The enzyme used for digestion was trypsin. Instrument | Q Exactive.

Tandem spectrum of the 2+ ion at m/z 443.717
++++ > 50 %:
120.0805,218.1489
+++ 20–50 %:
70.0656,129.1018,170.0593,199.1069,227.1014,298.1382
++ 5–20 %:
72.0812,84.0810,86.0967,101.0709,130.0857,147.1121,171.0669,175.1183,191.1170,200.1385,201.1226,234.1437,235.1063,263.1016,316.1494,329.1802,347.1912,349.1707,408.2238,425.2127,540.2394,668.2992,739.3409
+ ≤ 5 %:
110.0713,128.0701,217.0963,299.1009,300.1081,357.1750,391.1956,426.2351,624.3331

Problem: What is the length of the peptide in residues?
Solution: 7 amino acid residues.

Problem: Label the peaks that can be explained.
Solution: 147.11 y1 +K, 234.14 y2 +S, 349.17 y3 +D, 624.33 y5 +FK, 263.10 b2 +FD, 129.10 y1-H2O, 130.09 y1-NH3, 235.11 a2, 391.20 int DFK, 84.08 imm(K-NH3), 120.08 imm(F)

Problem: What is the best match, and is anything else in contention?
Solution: FDFKDSK
Reliability: 98%

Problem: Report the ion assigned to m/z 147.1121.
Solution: That's y1 at m/z 147.1121, in other words the last residue (K), charge 1+.

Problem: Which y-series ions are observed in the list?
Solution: y1, y2, y3 and y5.

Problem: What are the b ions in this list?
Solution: b2.